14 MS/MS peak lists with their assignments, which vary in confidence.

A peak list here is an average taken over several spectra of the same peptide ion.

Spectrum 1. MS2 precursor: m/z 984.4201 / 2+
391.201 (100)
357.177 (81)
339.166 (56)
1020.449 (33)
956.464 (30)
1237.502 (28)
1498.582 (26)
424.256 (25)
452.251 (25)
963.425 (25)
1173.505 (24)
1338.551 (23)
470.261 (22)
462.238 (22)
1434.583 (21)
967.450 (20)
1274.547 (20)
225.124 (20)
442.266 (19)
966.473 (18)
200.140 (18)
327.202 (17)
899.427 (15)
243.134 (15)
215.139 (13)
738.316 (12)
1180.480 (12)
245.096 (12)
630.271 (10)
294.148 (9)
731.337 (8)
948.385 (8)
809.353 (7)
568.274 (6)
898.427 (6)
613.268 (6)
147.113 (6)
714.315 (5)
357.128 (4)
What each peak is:
* 147.11 = y_1
* 294.15 = y_2
* 391.20 = y_3
* 462.24 = y_4
* 738.32 = y_6
* 809.35 = y_7
* 963.43 = y_9
* 1020.45 = y_10
* 1180.48 = y_11
* 1237.50 = y_12
* 1338.55 = y_13
* 1498.58 = y_14
* 243.13 = b_2
* 357.18 = b_3
* 470.26 = b_4
* 731.34 = b_6
* 948.39 = b_8
* 327.20 = y_3-CH4SO
* 899.43 = y_9-CH4SO
* 956.46 = y_10-CH4SO
* 1173.51 = y_12-CH4SO
* 1274.55 = y_13-CH4SO
* 1434.58 = y_14-CH4SO
* 225.12 = b_2-H2O
* 339.17 = b_3-H2O
* 452.25 = b_4-H2O
* 613.27 = b_5-NH3
* 714.32 = b_6-NH3
* 215.14 = a_2
* 442.27 = a_4
* 245.10 = internal PM[Oxidation]
Potential peptides:
#1 ELNIC[Carbamidomethyl]TGC[Carbamidomethyl]GPGAM[Oxidation]EAPM[Oxidation]K [high]
Elemental formula: C78H130N22O29S4; Protein: Pyrimidine/purine nucleotide 5'-monophosphate nucleosidase (ppnN, P0ADR8)

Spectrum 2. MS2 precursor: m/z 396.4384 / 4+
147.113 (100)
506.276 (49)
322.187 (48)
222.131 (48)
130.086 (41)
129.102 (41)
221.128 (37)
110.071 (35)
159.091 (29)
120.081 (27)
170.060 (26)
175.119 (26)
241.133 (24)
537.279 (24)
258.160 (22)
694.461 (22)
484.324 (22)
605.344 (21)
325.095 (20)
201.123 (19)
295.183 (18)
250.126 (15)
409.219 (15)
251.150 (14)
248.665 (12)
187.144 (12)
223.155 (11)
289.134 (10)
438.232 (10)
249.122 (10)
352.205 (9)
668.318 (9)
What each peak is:
* 175.12 = y_1
* 322.19 = y_2
* 409.22 = y_3
* 537.28 = y_5
* 668.32 = y_6
* 110.07 = imm(H)
* 120.08 = imm(F)
Potential peptides:
#1 EHGYETVVMGASFR [fairly high]
Elemental formula: C69H103N19O22S; Protein: Transaldolase B (talB, P0A870)

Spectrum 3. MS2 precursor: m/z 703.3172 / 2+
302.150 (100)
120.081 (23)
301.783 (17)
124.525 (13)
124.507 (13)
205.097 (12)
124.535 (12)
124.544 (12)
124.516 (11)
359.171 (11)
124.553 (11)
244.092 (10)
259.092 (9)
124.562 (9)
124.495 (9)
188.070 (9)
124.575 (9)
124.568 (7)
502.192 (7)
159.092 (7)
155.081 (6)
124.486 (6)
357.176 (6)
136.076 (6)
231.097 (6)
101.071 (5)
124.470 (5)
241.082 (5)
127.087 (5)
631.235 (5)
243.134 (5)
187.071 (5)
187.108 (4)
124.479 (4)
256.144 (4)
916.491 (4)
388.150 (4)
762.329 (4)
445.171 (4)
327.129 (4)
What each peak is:
* 205.10 = y_1
* 302.15 = y_2
* 359.17 = y_3
* 259.09 = b_2
* 762.33 = b_7
* 241.08 = b_2-H2O
* 388.15 = b_3-H2O
* 445.17 = b_4-H2O
* 502.19 = b_5-H2O
* 631.24 = b_6-H2O
* 231.10 = a_2
* 127.09 = internal GP-CO
* 155.08 = internal GP
* 187.07 = internal GE
* 243.13 = internal EL
* 244.09 = internal GGE
* 327.13 = internal DGGP
* 357.18 = internal GGEL
* 120.08 = imm(F)
* 159.09 = imm(W)
Potential peptides:
#1 EEFGGELIDGGPW [fairly high]
Elemental formula: C64H88N14O22; Protein: Isocitrate dehydrogenase [NADP] (icd, P08200)

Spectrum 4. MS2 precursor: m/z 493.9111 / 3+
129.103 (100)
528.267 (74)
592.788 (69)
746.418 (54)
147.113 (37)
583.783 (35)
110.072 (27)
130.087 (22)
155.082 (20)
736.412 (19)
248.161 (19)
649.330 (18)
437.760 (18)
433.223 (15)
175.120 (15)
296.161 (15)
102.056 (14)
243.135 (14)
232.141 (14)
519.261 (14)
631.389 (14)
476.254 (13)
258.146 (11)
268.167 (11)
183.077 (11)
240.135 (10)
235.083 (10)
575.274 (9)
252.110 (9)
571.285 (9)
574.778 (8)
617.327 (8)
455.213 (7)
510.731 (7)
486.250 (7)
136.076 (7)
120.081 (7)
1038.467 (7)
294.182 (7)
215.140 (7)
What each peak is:
* 147.11 = y_1
* 571.29 = y_5
* 528.27 = y_9++
* 592.79 = y_10++
* 649.33 = y_11++
* 433.22 = y_11+++
* 183.08 = b_2
* 296.16 = b_3
* 129.10 = y_1-H2O
* 130.09 = y_1-NH3
* 258.15 = y_2-H2O
* 519.26 = y_9-H2O++
* 583.78 = y_10-H2O++
* 155.08 = a_2
* 268.17 = a_3
* 215.14 = internal LE-CO
* 243.14 = internal LE
* 102.06 = imm(E)
* 110.07 = imm(H)
Potential peptides:
#1 E[Glu->pyro-Glu]ALEAQREHGTEK [fairly high]
Elemental formula: C61H98N20O23

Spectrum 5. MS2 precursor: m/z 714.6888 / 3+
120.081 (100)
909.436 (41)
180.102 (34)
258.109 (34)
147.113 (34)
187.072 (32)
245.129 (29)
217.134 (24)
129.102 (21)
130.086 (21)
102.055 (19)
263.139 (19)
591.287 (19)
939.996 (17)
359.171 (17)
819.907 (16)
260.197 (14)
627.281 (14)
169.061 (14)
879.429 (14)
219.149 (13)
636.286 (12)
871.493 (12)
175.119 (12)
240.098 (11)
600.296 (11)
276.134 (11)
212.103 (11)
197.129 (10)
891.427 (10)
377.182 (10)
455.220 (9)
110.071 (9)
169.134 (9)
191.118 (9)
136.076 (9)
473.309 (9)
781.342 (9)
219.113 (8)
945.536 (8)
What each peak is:
* 147.11 = y_1
* 260.20 = y_2
* 819.91 = y_15++
* 187.07 = b_2
* 258.11 = b_3
* 129.10 = y_1-H2O
* 130.09 = y_1-NH3
* 891.43 = y_8-H2O
* 169.06 = b_2-H2O
* 240.10 = b_3-H2O
* 102.06 = a_1
* 169.13 = internal VP-CO
* 191.12 = internal AF-CO
* 197.13 = internal VP
* 217.13 = internal PF-CO
* 219.11 = internal AF
* 245.13 = internal PF
* 276.13 = internal GAF
* 120.08 = imm(F)
Potential peptides:
#1 EGAFVPFVTLGDPGIEQSLK + a potassium ion in place of a proton (+37.956 Da) (site open) [fairly high]
Protein: Tryptophan synthase alpha chain (trpA, P0A877)

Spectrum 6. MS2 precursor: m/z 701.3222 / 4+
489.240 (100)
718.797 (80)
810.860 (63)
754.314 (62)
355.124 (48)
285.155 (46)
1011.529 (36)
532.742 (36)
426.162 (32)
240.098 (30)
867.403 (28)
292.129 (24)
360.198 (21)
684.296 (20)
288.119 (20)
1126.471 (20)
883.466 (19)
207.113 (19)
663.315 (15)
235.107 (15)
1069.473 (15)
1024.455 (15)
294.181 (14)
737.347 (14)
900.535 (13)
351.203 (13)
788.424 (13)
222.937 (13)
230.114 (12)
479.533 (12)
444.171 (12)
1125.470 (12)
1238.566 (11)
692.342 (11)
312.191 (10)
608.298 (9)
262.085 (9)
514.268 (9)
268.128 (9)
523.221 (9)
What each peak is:
* 532.74 = y_9++
* 718.80 = y_12++
* 479.53 = y_12+++
* 754.31 = y_13++
* 810.86 = y_14++
* 867.40 = y_15++
* 1024.46 = y_18++
* 444.17 = b_4
* 1069.47 = b_10
* 240.10 = b_2-H2O
* 355.12 = b_3-H2O
* 426.16 = b_4-H2O
* 737.35 = b_7-H2O
* 230.11 = a_2
* 288.12 = internal TAD
* 294.18 = internal PIT-H2O
* 312.19 = internal PIT
Potential peptides:
#1 EQDAPITADQLLAPC[Carbamidomethyl]DGERTEEGMR [fairly high]
Elemental formula: C113H184N34O45S2; Protein: Malate synthase A (aceB, P08997)

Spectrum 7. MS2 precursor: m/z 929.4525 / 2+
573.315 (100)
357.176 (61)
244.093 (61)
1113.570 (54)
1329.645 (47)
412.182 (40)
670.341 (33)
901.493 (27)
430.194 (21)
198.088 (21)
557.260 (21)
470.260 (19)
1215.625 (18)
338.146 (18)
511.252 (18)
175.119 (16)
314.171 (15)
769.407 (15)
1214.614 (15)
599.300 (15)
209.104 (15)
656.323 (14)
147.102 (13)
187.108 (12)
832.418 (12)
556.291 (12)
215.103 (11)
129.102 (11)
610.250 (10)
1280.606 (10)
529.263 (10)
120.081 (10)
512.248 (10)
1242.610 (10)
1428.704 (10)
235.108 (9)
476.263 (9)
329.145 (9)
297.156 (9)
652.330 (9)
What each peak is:
* 175.12 = y_1
* 476.26 = y_4
* 573.32 = y_5
* 901.49 = y_8
* 1113.57 = y_10
* 1242.61 = y_11
* 1329.65 = y_12
* 1428.70 = y_13
* 215.10 = b_2
* 329.15 = b_3
* 430.19 = b_4
* 529.26 = b_5
* 556.29 = y_5-NH3
* 656.32 = y_12-H2O++
* 412.18 = b_4-H2O
* 511.25 = b_5-H2O
* 187.11 = a_2
* 120.08 = imm(F)
* 512.25 = b_5-H2O 13C
Potential peptides:
#1 DVNTVSEPDSQIPPGFR [high]
Elemental formula: C80H124N22O29; Protein: Replication restart protein DnaT (dnaT, P0A8J2)

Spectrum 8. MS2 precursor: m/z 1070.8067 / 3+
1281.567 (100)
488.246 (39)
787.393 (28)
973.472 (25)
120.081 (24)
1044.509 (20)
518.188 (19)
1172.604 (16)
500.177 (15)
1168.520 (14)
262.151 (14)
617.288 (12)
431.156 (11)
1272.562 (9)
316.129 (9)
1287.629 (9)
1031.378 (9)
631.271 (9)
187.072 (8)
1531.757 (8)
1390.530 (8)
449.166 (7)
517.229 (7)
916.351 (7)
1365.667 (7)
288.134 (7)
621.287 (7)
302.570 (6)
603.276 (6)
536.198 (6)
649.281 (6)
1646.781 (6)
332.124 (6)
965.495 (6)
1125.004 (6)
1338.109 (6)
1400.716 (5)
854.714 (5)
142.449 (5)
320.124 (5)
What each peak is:
* 262.15 = y_2
* 488.25 = y_4
* 617.29 = y_5
* 787.39 = y_7
* 973.47 = y_8
* 1044.51 = y_9
* 1172.60 = y_10
* 1287.63 = y_11
* 1400.72 = y_12
* 1531.76 = y_13
* 1646.78 = y_14
* 1125.00 = y_19++
* 1168.52 = y_20++
* 1281.57 = y_22++
* 1338.11 = y_23++
* 187.07 = b_2
* 449.17 = b_4
* 536.20 = b_5
* 649.28 = b_6
* 1272.56 = y_22-H2O++
* 316.13 = b_3-H2O
* 431.16 = b_4-H2O
* 518.19 = b_5-H2O
* 631.27 = b_6-H2O
* 621.29 = a_6
* 320.12 = internal GFD
* 120.08 = imm(F)
Potential peptides:
#1 EGFDSLPESTEQEDDMLDKAWGLEPESR [high]
Elemental formula: C136H204N34O54S

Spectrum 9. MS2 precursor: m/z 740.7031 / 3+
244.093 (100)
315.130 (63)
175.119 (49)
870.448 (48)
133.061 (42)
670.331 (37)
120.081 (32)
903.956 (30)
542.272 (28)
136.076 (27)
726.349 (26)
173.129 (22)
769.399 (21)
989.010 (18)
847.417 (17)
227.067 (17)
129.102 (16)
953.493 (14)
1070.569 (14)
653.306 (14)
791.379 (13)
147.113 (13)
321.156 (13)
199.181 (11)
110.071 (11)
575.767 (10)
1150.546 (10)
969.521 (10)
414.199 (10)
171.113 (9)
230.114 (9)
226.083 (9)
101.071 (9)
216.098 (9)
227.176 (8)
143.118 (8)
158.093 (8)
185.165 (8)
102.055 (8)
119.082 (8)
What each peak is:
* 175.12 = y_1
* 542.27 = y_4
* 670.33 = y_5
* 870.45 = y_7
* 969.52 = y_8
* 1070.57 = y_9
* 726.35 = y_12++
* 847.42 = y_14++
* 903.96 = y_15++
* 953.49 = y_16++
* 989.01 = y_17++
* 244.09 = b_2
* 315.13 = b_3
* 414.20 = b_4
* 1150.55 = b_10
* 158.09 = y_1-NH3
* 321.16 = y_2-NH3
* 653.31 = y_5-NH3
* 226.08 = b_2-H2O
* 227.07 = b_2-NH3
* 216.10 = a_2
* 143.12 = internal AV-CO
* 171.11 = internal AV
* 199.18 = internal LI-CO
* 227.18 = internal LI
* 101.07 = imm(Q)
* 102.06 = imm(E)
* 120.08 = imm(F)
* 136.08 = imm(Y)
Potential peptides:
#1 DQAVLIEPFDTVTVQGFYR with a sodium ion in place of a proton (+21.982 Da) (unlocalised) [high]
Protein: Protein YdgH (ydgH, P76177)

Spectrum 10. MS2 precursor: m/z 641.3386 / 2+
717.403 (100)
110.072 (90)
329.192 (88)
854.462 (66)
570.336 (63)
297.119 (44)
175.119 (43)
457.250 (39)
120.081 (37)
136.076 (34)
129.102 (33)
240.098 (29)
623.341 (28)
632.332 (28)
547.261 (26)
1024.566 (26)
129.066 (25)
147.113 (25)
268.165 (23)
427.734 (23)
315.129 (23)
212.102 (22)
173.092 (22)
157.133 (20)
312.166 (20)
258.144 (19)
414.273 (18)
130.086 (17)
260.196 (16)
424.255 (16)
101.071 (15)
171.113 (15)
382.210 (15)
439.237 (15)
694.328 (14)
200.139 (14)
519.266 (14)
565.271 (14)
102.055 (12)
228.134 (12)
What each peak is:
* 175.12 = y_1
* 329.19 = y_3
* 457.25 = y_4
* 570.34 = y_5
* 717.40 = y_6
* 854.46 = y_7
* 427.73 = y_7++
* 1024.57 = y_9
* 315.13 = b_3
* 565.27 = b_5
* 312.17 = y_3-NH3
* 439.24 = y_4-H2O
* 240.10 = b_2-H2O
* 297.12 = b_3-H2O
* 547.26 = b_5-H2O
* 694.33 = b_6-H2O
* 102.06 = a_1
* 632.33 = prec-H2O++
* 171.11 = internal GL
* 101.07 = imm(Q)
* 110.07 = imm(H)
* 120.08 = imm(F)
Potential peptides:
#1 EQGLHFIQPGR [high]
Elemental formula: C57H88N18O16; Protein: Ras-like GTPase YcjX (ycjX, P76046)

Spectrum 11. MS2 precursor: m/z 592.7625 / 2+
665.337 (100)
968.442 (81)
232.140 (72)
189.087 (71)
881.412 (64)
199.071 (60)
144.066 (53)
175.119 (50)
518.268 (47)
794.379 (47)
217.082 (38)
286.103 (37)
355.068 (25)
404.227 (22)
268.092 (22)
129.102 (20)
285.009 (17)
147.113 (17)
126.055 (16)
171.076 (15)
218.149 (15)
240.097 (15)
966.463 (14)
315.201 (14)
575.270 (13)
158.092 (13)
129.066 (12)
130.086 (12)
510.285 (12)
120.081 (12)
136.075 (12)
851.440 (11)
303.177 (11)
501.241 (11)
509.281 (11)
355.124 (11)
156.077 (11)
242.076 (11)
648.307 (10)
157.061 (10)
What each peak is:
* 175.12 = y_1
* 303.18 = y_2
* 404.23 = y_3
* 518.27 = y_4
* 665.34 = y_5
* 794.38 = y_6
* 881.41 = y_7
* 968.44 = y_8
* 217.08 = b_2
* 158.09 = y_1-NH3
* 501.24 = y_4-NH3
* 648.31 = y_5-NH3
* 199.07 = b_2-H2O
* 286.10 = b_3-H2O
* 189.09 = a_2
* 120.08 = imm(F)
Potential peptides:
#1 DTSSEFNTQR [high]
Elemental formula: C47H73N15O21; Protein: Succinate dehydrogenase flavoprotein subunit (sdhA, P0AC41)

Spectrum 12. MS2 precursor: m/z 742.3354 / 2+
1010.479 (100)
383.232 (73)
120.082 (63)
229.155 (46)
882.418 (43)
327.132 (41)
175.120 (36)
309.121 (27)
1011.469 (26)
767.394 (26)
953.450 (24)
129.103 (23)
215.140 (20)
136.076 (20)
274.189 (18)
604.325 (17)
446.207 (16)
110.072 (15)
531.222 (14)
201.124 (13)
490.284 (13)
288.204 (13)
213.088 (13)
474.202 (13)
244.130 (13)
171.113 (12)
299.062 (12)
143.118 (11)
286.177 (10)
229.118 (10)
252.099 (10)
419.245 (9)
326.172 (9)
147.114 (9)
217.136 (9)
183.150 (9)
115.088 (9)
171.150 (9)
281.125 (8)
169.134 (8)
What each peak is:
* 175.12 = y_1
* 288.20 = y_2
* 419.25 = y_3
* 490.28 = y_4
* 604.33 = y_5
* 767.39 = y_6
* 882.42 = y_7
* 953.45 = y_8
* 1010.48 = y_9
* 327.13 = b_4
* 474.20 = b_5
* 531.22 = b_6
* 252.10 = b_3-H2O
* 309.12 = b_4-H2O
* 446.21 = a_5
* 120.08 = imm(F)
* 136.08 = imm(Y)
* 1011.47 = y_9 13C
Potential peptides:
#1 E[Glu->pyro-Glu]ASGFGADYNAMIR [high]
Elemental formula: C64H94N18O21S; Protein: Alanine--tRNA ligase (alaS, P00957)

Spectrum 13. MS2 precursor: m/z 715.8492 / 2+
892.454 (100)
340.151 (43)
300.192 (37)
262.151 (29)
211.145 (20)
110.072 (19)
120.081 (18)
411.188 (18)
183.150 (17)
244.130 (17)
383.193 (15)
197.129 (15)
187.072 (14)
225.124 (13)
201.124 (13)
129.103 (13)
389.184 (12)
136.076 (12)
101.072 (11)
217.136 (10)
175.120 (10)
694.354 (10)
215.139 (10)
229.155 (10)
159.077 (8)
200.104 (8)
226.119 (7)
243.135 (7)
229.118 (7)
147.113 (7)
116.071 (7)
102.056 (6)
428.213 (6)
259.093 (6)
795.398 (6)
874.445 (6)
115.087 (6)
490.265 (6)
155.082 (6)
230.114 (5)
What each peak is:
* 175.12 = y_1
* 262.15 = y_2
* 490.27 = y_4
* 694.35 = y_6
* 795.40 = y_7
* 892.45 = y_8
* 225.12 = b_2
* 340.15 = b_3
* 411.19 = b_4
* 874.45 = y_8-H2O
* 197.13 = a_2
* 383.19 = a_4
* 159.08 = internal TG
* 187.07 = internal DA
* 200.10 = internal AQ
* 201.12 = internal LD-CO
* 226.12 = internal QP
* 229.12 = internal LD
* 428.21 = internal LDAQ
* 101.07 = imm(Q)
* 120.08 = imm(F)
Potential peptides:
#1 E[Glu->pyro-Glu]LDAQPTGFLDSR [high]
Elemental formula: C62H95N17O22; Protein: Exoribonuclease 2 (rnb, P30850)

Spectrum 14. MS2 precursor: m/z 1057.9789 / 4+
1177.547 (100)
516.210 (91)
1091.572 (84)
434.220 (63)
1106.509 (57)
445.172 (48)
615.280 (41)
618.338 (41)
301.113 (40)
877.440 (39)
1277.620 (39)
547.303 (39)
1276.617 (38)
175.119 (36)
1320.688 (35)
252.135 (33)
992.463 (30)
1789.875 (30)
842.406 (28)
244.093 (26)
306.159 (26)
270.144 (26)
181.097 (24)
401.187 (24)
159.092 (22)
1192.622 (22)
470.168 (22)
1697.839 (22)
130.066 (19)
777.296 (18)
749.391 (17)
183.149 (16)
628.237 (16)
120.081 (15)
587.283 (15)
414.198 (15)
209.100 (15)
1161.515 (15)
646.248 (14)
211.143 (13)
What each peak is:
* 175.12 = y_1
* 306.16 = y_2
* 434.22 = y_4
* 547.30 = y_5
* 618.34 = y_6
* 877.44 = y_8
* 992.46 = y_9
* 1106.51 = y_10
* 1177.55 = y_11
* 1276.62 = y_12
* 1789.88 = y_17
* 470.17 = b_4
* 628.24 = b_6
* 209.10 = y_4-NH3++
* 244.09 = internal DQ
* 252.14 = internal PTA-H2O
* 270.14 = internal PTA
* 301.11 = internal AND
* 401.19 = internal PTAM
* 120.08 = imm(F)
* 159.09 = imm(W)
* 1277.62 = y_12 13C
Potential peptides:
#1 E[Glu->pyro-Glu]GDWSAM[Oxidation]SGFQQTMQMLN[Deamidated]EGIVPTAMLVANDQMALGAMR [very low]
#2 E[Glu->pyro-Glu]GDWSAMSGFQQTM[Oxidation]QMLN[Deamidated]EGIVPTAMLVANDQMALGAMR [very low]
#3 E[Glu->pyro-Glu]GDWSAMSGFQQTMQM[Oxidation]LN[Deamidated]EGIVPTAMLVANDQMALGAMR [very low]
Protein: Lactose operon repressor (lacI, P03023)

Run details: The sample comes from Escherichia coli. Fragmentation was carried out by HCD.